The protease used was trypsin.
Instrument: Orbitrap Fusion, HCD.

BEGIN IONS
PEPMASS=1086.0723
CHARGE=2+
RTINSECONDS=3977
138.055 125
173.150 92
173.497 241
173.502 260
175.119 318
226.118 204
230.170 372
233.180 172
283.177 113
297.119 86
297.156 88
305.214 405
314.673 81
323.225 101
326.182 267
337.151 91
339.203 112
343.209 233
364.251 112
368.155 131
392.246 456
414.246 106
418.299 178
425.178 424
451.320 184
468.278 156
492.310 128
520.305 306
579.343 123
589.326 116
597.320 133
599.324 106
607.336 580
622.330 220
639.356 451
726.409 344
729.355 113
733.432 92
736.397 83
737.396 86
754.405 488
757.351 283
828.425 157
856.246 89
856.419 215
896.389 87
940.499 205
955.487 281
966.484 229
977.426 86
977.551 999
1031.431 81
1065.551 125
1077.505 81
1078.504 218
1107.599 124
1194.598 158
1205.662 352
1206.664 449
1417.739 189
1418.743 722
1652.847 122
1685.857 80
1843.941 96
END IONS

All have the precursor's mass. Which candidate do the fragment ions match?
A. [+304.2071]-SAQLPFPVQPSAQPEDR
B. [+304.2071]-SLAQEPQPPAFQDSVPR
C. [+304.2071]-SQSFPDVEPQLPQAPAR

[+304.2071]-SQSFPDVEPQLPQAPAR, listed as C. The counts of b and y ions that match are 2 for A, 2 for B and 14 for C.

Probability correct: 99%
Assignments:
- 175.12: y1
- 226.12: internal-PQ
- 297.16: internal-PQA
- 305.21: whole tag
- 326.18: y3-17
- 339.20: internal-PQL
- 343.21: y3
- 364.25: a1
- 392.25: b1
- 414.25: y4
- 492.31: a2
- 520.31: b2
- 579.34: a3
- 589.33: b3-18
- 607.34: b3
- 622.33: y6-17
- 639.36: y6
- 726.41: a4
- 736.40: b4-18
- 754.41: b4
- 966.48: b6
- 977.55: y9
- 1065.55: b7
- 1194.60: b8
- 1205.66: y11
- 1206.66: y11 isotope
- 1417.74: y13